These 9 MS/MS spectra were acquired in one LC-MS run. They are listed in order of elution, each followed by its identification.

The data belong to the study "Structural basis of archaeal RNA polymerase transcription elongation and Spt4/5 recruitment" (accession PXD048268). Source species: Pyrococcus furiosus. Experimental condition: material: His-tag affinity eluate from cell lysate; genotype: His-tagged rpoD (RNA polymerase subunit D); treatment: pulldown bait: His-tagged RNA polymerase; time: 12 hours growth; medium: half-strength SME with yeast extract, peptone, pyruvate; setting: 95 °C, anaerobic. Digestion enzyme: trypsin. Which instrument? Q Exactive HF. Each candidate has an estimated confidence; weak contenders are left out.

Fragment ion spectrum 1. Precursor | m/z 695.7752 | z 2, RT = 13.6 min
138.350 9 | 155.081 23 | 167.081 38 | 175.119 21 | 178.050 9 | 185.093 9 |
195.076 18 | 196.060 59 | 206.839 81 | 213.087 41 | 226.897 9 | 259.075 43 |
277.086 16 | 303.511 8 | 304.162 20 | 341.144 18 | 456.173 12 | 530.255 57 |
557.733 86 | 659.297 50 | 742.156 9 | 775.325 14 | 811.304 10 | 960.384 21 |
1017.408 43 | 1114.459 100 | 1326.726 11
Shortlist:
- EM[+15.9949]PGGEDEPEER (almost certain)
Mods: oxidation on M2 | Mass error: +0.3 ppm | Observed mass: 1389.536 Da
Labelled peaks:
155.08 internal PG
175.12 y(1)
213.09 b(2)-64
259.08 b(2)-18
277.09 b(2)
304.16 y(2)
341.14 internal PGGE
456.17 internal PGGED
530.26 y(4)
557.73 y(10)^2+
659.30 y(5)
960.38 y(8)
1017.41 y(9)
1114.46 y(10)

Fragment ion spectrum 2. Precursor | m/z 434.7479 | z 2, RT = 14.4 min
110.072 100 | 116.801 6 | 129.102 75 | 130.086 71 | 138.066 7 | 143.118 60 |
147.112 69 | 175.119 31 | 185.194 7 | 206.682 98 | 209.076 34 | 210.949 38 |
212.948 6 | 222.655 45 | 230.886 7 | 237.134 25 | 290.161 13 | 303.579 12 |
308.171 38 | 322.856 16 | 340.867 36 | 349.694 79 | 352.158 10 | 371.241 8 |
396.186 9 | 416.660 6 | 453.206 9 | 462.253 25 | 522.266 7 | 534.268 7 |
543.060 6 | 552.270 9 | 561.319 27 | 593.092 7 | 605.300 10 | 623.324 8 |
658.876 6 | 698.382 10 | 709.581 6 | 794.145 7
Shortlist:
- AVHVDTVK (almost certain)
Mods: none | Mass error: -0.2 ppm | Observed mass: 867.481 Da
Labelled peaks:
110.07 Imm-H
129.10 y(1)-18
130.09 y(1)-17
143.12 a(2)
147.11 y(1)
237.13 internal VH
290.16 b(3)-18
308.17 b(3)
349.69 y(6)^2+
352.16 internal HVD
453.21 internal HVDT
462.25 y(4)
522.27 b(5)
561.32 y(5)
605.30 b(6)-18
698.38 y(6)

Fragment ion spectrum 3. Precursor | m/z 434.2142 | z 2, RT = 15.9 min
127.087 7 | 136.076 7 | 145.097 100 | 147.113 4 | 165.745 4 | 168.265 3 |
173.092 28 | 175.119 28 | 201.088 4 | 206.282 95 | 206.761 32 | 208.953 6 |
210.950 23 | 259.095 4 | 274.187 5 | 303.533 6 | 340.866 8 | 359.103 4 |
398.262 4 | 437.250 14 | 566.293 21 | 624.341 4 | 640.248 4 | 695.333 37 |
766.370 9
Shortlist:
- TAEEYVR (almost certain)
Mods: none | Mass error: +0.5 ppm | Observed mass: 866.414 Da
Labelled peaks:
136.08 Imm-Y
145.10 a(2)
173.09 b(2)
175.12 y(1)
201.09 internal AE
259.10 internal EE
274.19 y(2)
437.25 y(3)
566.29 y(4)
695.33 y(5)
766.37 y(6)

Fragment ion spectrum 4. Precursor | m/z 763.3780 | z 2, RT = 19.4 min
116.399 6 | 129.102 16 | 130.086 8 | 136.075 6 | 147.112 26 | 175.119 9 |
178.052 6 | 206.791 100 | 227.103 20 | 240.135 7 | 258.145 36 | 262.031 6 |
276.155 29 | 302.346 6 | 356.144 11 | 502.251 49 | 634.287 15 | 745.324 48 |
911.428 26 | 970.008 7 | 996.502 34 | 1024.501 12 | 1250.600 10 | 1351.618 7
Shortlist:
- EEEVRPGNIPEEK (highly likely)
Mods: none | Mass error: -0.4 ppm | Observed mass: 1524.741 Da
Labelled peaks:
129.10 y(1)-18
130.09 y(1)-17
147.11 y(1)
258.15 y(2)-18
276.16 y(2)
356.14 internal PEE
502.25 y(4)
911.43 b(8)
1024.50 b(9)
1250.60 b(11)

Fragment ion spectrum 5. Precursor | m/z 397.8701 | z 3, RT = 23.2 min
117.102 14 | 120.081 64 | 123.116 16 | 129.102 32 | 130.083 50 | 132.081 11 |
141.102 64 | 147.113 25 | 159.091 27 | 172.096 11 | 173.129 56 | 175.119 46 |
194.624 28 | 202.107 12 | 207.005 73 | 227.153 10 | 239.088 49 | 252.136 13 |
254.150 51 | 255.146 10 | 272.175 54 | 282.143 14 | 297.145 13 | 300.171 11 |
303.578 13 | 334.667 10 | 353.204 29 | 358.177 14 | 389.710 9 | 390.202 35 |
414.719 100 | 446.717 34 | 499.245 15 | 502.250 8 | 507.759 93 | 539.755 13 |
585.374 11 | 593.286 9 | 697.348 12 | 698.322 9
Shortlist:
- IWIM[+15.9949]EDGRR (almost certain)
Mods: oxidation on M4 | Mass error: +1.5 ppm | Observed mass: 1190.588 Da
Labelled peaks:
159.09 Imm-W
175.12 y(1)
194.62 y(3)^2+
252.14 y(4)^2+
272.18 a(2)
300.17 b(2)
414.72 y(7)-64^2+
446.72 y(7)^2+
507.76 y(8)-64^2+
539.76 y(8)^2+

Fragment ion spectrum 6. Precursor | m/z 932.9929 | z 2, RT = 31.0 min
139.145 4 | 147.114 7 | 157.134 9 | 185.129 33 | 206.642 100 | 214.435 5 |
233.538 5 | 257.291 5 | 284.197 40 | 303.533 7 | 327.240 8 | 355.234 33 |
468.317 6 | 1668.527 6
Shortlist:
- AIVAILENHQQEDGTVK (highly likely)
Mods: none | Mass error: +1.2 ppm | Observed mass: 1863.971 Da
Labelled peaks:
147.11 y(1)
157.13 a(2)
185.13 b(2)
284.20 b(3)
327.24 a(4)
355.23 b(4)
468.32 b(5)

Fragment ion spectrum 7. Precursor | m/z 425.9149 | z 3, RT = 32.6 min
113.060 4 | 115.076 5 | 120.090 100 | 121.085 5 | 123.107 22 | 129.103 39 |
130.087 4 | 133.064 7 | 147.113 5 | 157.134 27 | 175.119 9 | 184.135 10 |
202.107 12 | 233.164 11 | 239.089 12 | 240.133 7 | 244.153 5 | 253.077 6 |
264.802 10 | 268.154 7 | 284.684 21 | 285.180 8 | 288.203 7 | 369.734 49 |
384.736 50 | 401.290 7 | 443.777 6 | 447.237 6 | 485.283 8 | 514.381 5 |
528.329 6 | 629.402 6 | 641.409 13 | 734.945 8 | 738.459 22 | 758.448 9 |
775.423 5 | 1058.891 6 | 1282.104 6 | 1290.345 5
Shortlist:
- FLEKEDLIIR (highly likely)
Mods: none | Mass error: -0.4 ppm | Observed mass: 1274.723 Da
Labelled peaks:
175.12 y(1)
233.16 a(2)
288.20 y(2)
401.29 y(3)
443.78 y(7)^2+
514.38 y(4)
629.40 y(5)
758.45 y(6)

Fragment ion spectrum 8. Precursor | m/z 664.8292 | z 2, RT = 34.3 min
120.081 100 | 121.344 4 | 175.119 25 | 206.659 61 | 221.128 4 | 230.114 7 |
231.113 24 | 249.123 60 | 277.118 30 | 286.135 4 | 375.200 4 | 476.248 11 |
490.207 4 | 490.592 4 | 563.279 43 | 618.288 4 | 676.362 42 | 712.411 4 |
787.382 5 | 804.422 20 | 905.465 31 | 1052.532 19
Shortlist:
- EFFTQLSTAER (almost certain)
Mods: none | Mass error: +2.3 ppm | Observed mass: 1327.644 Da
Labelled peaks:
120.08 Imm-F
175.12 y(1)
230.11 internal TQ
249.12 a(2)
277.12 b(2)
375.20 y(3)
476.25 y(4)
563.28 y(5)
676.36 y(6)
787.38 y(7)-17
804.42 y(7)
905.47 y(8)
1052.53 y(9)

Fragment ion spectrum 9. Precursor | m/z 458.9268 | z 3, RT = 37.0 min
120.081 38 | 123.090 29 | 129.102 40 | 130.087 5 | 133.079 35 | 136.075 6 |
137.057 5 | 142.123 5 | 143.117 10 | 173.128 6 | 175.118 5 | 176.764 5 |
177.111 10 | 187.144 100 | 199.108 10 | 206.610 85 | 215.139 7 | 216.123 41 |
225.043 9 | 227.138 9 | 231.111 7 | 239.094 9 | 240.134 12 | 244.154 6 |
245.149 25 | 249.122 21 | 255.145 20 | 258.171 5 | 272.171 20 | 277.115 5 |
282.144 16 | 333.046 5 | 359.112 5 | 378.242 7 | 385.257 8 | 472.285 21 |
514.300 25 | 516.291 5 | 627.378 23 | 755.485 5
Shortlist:
- TLEFEKIEIPR (almost certain)
Mods: none | Mass error: +2.3 ppm | Observed mass: 1373.759 Da
Labelled peaks:
120.08 Imm-F
175.12 y(1)
187.14 a(2)
215.14 b(2)
255.15 y(2)-17
272.17 y(2)
378.24 y(6)^2+
385.26 y(3)
514.30 y(4)
516.29 y(8)^2+
627.38 y(5)
755.49 y(6)